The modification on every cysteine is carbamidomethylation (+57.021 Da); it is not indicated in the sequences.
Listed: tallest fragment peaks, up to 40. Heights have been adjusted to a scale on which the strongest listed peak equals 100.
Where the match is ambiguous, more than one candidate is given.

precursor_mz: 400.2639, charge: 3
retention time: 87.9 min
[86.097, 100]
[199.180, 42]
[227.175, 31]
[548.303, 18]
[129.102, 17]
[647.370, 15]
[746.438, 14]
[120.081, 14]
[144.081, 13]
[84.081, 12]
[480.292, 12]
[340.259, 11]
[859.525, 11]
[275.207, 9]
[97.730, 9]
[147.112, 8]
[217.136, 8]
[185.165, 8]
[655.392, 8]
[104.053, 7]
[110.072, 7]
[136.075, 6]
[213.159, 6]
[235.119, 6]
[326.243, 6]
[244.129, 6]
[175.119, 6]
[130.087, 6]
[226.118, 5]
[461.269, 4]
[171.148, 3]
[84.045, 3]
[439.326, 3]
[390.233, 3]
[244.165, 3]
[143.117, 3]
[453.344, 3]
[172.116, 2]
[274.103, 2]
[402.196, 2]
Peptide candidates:
1. ILILVVSADKK | 0.99
Mods: none; Formula: C56H103N13O15; Calculated monoisotopic mass: 1197.7697 Da; Intensity explained: 74%; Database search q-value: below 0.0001; Protein match: Diphosphomevalonate decarboxylase (Mvd, Q99JF5); Stretches of unproven order: none
Fragment matches:
ion	m/z
immonium K-17	84.081
immonium L/I	86.097
y1-18	129.102
y1-17	130.087
y1	147.112
int LV-28	185.165
a2	199.180
int LV	213.159
b2	227.175
int DK	244.129
int SAD	274.103
y2	275.207
int ILV	326.243
b3	340.259
y3	390.233
int SADK	402.196
int LILV	439.326
b4	453.344
y4	461.269
y5	548.303
y6	647.370
y7	746.438
y8	859.525

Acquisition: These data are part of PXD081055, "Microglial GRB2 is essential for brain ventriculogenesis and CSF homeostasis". The sample comes from Mus musculus. Digest: trypsin. Acquired on Q Exactive Plus with HCD.